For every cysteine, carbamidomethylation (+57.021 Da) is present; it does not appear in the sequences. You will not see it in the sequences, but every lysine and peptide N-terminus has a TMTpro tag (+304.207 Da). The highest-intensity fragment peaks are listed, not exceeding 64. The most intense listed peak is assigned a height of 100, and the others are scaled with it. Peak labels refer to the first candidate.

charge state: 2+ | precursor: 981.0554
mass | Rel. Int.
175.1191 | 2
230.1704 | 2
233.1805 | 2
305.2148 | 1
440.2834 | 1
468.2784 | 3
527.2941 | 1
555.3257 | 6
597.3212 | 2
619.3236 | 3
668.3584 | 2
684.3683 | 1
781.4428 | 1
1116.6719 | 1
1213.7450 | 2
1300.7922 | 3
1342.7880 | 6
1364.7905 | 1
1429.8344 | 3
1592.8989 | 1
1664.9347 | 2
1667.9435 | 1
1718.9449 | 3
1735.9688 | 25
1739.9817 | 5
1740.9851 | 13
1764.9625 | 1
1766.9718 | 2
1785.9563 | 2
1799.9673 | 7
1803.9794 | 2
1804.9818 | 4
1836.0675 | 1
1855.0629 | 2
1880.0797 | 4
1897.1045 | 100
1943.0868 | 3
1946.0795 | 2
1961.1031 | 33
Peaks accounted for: y(1) (175.1191), y(5) (619.3236), y(9) (1364.7905), b(1) (468.2784), b(2) (597.3212), b(3) (668.3584), b(4) (781.4428), b(5) (1213.7450), b(6) (1342.7880), y(5)-CH4SO (555.3257), y(6)-CH4SO (684.3683), y(7)-CH4SO (1116.6719), y(9)-CH4SO (1300.7922), y(10)-CH4SO (1429.8344), b(9)-H2O (1667.9435), a(1) (440.2834), parent (1961.1031), cleaved tag (305.2148)
Call: YEALKEPM(ox)VTR 0.90
PTMs: oxidation on M8
Calculated monoisotopic mass: 1960.0949 Da
Explained intensity: 29%
Bond coverage: 7 of 10
Protein: Spectrin alpha chain, non-erythrocytic 1 (SPTAN1, A0A9F2WB58)
Residues: 778-788
Stretches of unproven order: P7-T10

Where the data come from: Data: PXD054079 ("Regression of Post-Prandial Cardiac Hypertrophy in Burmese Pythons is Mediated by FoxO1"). The sample was obtained from Python bivittatus. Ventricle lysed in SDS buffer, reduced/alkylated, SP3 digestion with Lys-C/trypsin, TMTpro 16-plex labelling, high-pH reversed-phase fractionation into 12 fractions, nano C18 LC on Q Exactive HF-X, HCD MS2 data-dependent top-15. Sample details: material: heart ventricle tissue; mixed: pooled feeding timepoints (TMT multiplex). The enzyme used for digestion was trypsin. The peptides were measured on Q Exactive HF-X. The peak lists were processed by MaxQuant, which moves fragments of known charge to their 1+ m/z.